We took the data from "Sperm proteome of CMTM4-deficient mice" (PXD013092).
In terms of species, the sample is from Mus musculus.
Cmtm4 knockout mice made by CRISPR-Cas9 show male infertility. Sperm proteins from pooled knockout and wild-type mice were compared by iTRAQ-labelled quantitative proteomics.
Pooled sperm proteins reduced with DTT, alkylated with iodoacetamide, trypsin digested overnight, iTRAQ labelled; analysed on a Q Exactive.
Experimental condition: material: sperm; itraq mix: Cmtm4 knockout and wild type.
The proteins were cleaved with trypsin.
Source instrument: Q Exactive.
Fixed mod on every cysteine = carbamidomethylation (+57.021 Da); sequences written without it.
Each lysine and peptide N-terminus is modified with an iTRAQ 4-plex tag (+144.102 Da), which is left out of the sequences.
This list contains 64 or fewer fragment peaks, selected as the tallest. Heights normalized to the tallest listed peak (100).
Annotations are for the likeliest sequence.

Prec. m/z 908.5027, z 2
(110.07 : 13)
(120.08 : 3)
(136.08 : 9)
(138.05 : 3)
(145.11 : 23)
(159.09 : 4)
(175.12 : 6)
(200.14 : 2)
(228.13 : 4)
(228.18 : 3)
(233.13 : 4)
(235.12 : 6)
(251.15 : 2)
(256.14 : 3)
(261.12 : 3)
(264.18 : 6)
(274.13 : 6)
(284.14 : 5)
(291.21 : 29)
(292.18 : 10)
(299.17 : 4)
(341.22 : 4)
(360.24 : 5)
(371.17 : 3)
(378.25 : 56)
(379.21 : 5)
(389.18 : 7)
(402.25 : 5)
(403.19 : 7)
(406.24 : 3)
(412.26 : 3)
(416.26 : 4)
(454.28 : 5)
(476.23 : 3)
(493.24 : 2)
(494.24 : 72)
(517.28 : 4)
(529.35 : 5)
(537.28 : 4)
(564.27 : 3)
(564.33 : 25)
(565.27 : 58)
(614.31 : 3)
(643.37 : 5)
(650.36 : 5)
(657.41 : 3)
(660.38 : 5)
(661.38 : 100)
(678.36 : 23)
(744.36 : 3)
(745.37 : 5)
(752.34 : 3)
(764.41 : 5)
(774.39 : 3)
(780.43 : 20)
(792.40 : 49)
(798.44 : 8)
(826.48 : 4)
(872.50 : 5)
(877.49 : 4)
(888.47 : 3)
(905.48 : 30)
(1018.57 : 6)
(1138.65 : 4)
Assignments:
291.21: y1+
378.25: y2+
564.33: y3+
661.38: y4+
798.44: y5+
1138.65: y8+
292.18: b1+
379.21: b2+
494.24: b3+
565.27: b4+
678.36: b5+
792.40: b6+
905.48: b7+
1018.57: b8+
360.24: y2-H2O+
643.37: y4-H2O+
780.43: y5-H2O+
476.23: b3-H2O+
774.39: b6-H2O+
264.18: a1+
537.28: a4+
650.36: a5+
764.41: a6+
877.49: a7+
200.14: int(IN-CO)
228.13: int(IN)
235.12: int(HP)
251.15: int(IH)
256.14: int(PW-CO)
284.14: int(PW)
299.17: int(AIN)
341.22: int(INL)
371.17: int(PWS)
412.26: int(AINL)
110.07: immonium H
120.08: immonium F
159.09: immonium W
145.11: tag ion
Possible sequences: {"FSDAINLIHPWSK": "99%"}
Mods: only the fixed ones
Molecular formula: C80[13C]6H130N20[15N]2O21
Matched intensity: 85%
Bonds covered: 12 of 12
Source protein: Tetratricopeptide repeat domain 39D (Ttc39d, Q0VF76)
Protein's organism: Mus musculus
Neutral mass: 1814.991 Da
Order not shown by the fragments: none